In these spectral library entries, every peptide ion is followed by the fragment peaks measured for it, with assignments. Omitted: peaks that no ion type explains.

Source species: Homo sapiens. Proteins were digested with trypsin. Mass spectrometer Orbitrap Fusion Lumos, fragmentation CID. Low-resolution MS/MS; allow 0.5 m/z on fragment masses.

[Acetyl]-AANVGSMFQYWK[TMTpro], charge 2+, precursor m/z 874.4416
299.18|4 "b3"
398.26|21 "b4"
451.37|71 "y1"
452.41|8 "y1+i"
455.29|9 "b5"
524.30|15 "b6-18"
542.33|7 "b6"
637.44|88 "y2"
638.40|18 "y2+i"
655.31|33 "b7-18"
673.34|14 "b7"
725.42|9 "y9(2+)"
782.42|12 "y10(2+) or y3-18"
800.54|49 "y3"
801.48|16 "y3+i"
817.97|18 "y11(2+)"
820.40|29 "b8"
821.40|9 "b8+i"
865.44|6 "p-18(2+)"
928.55|36 "y4"
929.55|13 "y4+i"
948.48|6 "b9"
1075.62|54 "y5"
1076.68|24 "y5+i"
1111.51|100 "b10"
1112.51|52 "b10+i"
1206.63|12 "y6"
1293.68|9 "y7"
1294.65|4 "y7+i"
1297.54|46 "b11"
1298.57|27 "b11+i"
1332.68|5 "y8-18"
1350.70|30 "y8"
1351.73|17 "y8+i"
Est. probability: 99%

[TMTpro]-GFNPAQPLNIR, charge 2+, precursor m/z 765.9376
362.22|7 "b1"
509.38|18 "b2"
595.30|21 "a3 or y5-17"
612.40|82 "y5"
613.29|12 "y5+i"
623.40|62 "b3"
624.27|12 "b3+i"
720.45|9 "b4"
740.44|18 "y6"
756.86|28 "p-18(2+)"
791.50|24 "b5"
811.55|10 "y7"
908.55|75 "y8"
909.58|26 "y8+i"
919.49|100 "b6"
920.47|21 "b6+i"
1022.69|30 "y9"
1023.56|13 "y9+i"
1129.67|8 "b8"
1169.76|17 "y10"
1226.68|16 "b9-17"
1243.68|8 "b9"
1356.79|14 "b10"
1357.77|10 "b10+i"
Est. probability: 99%

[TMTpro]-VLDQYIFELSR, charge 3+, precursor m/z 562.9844
175.16|5 "y1"
262.13|24 "y2"
326.24|3 "y5(2+)"
375.28|14 "y3"
382.78|10 "y6(2+)"
404.31|5 "b1"
453.31|4 "b5-18(2+)"
462.23|48 "b5(2+)"
464.74|12 "y7(2+)"
504.31|24 "y4"
509.92|6 "b6-18(2+)"
517.37|4 "b2"
518.83|91 "b6(2+)"
592.29|14 "b7(2+)"
632.43|4 "b3"
651.39|100 "y5"
657.35|29 "b8(2+)"
713.89|34 "b9(2+)"
757.33|39 "b10(2+)"
760.47|23 "b4"
764.44|23 "y6"
923.49|27 "b5"
927.50|8 "y7"
928.55|6 "y7+i"
1036.60|5 "b6"
1037.56|6 "y8-18"
Est. probability: 99%

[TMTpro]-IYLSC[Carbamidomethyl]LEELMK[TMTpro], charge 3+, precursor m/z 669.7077
418.38|5 "b1"
451.33|100 "y1"
452.29|22 "y1+i"
527.84|4 "b6(2+)"
563.30|8 "b2-18"
581.32|4 "b2"
582.40|73 "y2"
583.39|25 "y2+i"
592.33|12 "b7(2+)"
656.82|21 "b8(2+)"
657.50|53 "y8(2+)"
694.49|7 "b3"
695.47|12 "y3"
696.42|5 "y3+i"
713.33|55 "b9(2+)"
779.39|60 "b10(2+)"
824.51|2 "y4"
941.60|3 "b5"
1054.60|4 "b6"
1055.55|4 "b6+i"
1313.58|3 "y8"
Est. probability: 99%